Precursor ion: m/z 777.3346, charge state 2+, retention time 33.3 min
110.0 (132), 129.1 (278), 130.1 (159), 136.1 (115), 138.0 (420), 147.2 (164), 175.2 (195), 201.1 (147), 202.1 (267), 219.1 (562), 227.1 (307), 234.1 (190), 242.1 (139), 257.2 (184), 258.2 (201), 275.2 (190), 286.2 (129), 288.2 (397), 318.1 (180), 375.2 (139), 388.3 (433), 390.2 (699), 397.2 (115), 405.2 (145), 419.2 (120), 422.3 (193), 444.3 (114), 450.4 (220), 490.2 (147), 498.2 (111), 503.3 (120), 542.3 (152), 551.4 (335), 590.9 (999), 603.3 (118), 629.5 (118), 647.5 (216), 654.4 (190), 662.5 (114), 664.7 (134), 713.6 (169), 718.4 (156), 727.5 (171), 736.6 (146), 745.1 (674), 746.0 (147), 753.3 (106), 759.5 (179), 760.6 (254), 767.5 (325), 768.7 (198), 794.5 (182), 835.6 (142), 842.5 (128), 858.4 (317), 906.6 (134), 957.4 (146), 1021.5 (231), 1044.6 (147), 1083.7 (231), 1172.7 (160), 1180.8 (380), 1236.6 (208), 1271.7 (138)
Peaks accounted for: 147.2 is y1+; 234.1 is y2+; 450.4 is y4+; 654.4 is y6+; 858.4 is y8+; 1021.5 is y9+; 1236.6 is y11+; 219.1 is b2+; 318.1 is b3+; 419.2 is b4+; 753.3 is b7+; 957.4 is b9+; 129.1 is y1-H2O+; 201.1 is b2-H2O+; 136.1 is Imm-Y
Possible identities:
1. AM(ox)VTNYGM(ox)GFTDSK (confidence 0.99)
Modifications: oxidation on M2 and oxidation on M8
Mass error: +0.6 ppm
Bond coverage: 11 of 13
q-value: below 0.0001
Source protein: ATP-dependent metallopeptidase HflB subfamily protein (TGME49_300020, S8ET60)
Species: Toxoplasma gondii
Precursor neutral mass: 1552.655 Da

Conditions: Biological source: Toxoplasma gondii. Proteins were cut into peptides with trypsin. Data acquired on Orbitrap Eclipse. Fragment masses are of low resolution, good to about 0.5 m/z.